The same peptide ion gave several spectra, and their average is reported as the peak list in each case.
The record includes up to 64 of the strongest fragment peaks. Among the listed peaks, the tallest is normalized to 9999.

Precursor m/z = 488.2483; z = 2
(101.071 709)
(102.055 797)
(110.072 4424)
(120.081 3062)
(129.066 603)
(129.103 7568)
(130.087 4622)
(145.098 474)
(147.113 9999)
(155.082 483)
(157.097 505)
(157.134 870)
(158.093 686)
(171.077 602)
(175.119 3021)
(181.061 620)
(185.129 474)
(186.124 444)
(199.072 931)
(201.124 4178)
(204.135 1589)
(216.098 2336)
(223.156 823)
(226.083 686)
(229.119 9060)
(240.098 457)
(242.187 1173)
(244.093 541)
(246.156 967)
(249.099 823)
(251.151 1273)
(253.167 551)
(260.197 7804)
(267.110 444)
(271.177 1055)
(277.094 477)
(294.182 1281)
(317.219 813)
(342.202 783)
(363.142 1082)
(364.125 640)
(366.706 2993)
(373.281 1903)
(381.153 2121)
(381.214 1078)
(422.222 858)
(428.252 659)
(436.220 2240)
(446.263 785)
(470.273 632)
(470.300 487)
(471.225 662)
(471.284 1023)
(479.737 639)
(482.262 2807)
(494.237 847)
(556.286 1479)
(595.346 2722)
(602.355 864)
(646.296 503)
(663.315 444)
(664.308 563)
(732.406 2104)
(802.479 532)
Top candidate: NEHITSFK 99%
Chemical formula: C43H66N12O14
Matched intensity: 53%
Assignments:
ion	m/z
y_1	147.113
y_1-H2O	129.103
y_1-NH3	130.087
Imm-H	110.072
Imm-F	120.081
y_6 2+	366.706
y_4	482.262
y_5	595.346
a_2	216.098
b_3	381.153
y_6	732.406
y_2	294.182
HI internal	251.151
b_3-H2O	363.142
y_3	381.214
y_7-H2O 2+	422.222
b_4	494.237
HI-CO internal	223.156
EH-H2O internal	249.099
Imm-E	102.055
b_2-H2O	226.083
b_3-NH3	364.125
parent-NH3 2+	479.737
b_6-H2O	664.308
b_2	244.093
EH internal	267.110

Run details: Species sampled: Escherichia coli. Fragmentation type: HCD.